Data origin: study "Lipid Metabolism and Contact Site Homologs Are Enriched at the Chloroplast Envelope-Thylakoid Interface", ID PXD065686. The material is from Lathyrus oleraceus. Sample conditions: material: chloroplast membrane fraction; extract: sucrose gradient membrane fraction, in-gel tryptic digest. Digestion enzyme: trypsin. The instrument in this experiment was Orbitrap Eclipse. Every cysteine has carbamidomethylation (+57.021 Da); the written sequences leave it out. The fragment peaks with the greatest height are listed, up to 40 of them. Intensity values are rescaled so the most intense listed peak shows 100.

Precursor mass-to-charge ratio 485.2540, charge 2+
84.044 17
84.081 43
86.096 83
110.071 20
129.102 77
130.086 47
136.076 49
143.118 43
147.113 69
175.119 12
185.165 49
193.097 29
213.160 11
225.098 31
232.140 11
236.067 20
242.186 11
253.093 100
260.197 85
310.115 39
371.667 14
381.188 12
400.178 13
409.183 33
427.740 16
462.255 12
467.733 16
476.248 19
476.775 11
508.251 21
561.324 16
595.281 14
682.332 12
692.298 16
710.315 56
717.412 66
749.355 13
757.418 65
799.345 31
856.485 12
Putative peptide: DHGVVSDLK
Confidence: 0.99
Alternatives: none found
Molecular formula: C41H68N12O15
Precursor error: +0.8 ppm
Source protein: ATP-dependent Clp protease proteolytic subunit (KIW84_042322, A0A9D4XE19)
Location: 290-298
Measured neutral mass: 968.493 Da
Fragment ions: y(1) (147.113), y(2) (260.197), y(4) (462.255), y(5) (561.324), y(7) (717.412), y(8)^2+ (427.740), b(2) (253.093), b(3) (310.115), b(4) (409.183), b(5) (508.251), b(6) (595.281), b(7) (710.315), y(1)-H2O (129.102), y(1)-NH3 (130.086), y(2)-H2O (242.186), b(7)-H2O (692.298), a(2) (225.098), a(4) (381.188), p-H2O^2+ (476.248), immonium K-NH3 (84.081), immonium L/I (86.096), immonium H (110.071)